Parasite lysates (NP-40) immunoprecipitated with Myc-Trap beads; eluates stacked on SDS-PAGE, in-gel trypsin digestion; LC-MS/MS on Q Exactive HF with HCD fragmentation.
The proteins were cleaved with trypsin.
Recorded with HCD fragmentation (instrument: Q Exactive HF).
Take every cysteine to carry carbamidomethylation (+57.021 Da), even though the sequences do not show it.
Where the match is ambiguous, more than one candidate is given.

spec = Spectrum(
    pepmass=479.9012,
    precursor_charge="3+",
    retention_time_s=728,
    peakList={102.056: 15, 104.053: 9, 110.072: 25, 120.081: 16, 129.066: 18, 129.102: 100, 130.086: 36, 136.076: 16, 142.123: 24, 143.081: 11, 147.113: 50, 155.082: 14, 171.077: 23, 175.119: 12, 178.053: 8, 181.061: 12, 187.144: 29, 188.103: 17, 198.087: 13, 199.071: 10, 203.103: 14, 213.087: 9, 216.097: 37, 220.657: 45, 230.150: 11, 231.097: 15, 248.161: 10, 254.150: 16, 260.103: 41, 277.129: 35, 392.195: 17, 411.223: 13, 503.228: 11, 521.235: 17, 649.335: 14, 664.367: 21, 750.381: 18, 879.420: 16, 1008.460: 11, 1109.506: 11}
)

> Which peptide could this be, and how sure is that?
ITNTEETKENMK [high]

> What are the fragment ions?
ion	m/z
y1	147.113
y3	392.195
y4	521.235
y5	649.335
y6	750.381
y7	879.420
y8	1008.460
y9	1109.506
y1-18	129.102
y1-17	130.086
y4-18	503.228
a2	187.144
imm(E)	102.056
imm(M)	104.053

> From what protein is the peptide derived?
Vacuolar protein sorting-associated protein 4 (PF3D7_1457500, Q8IKQ5), residues 86 to 97.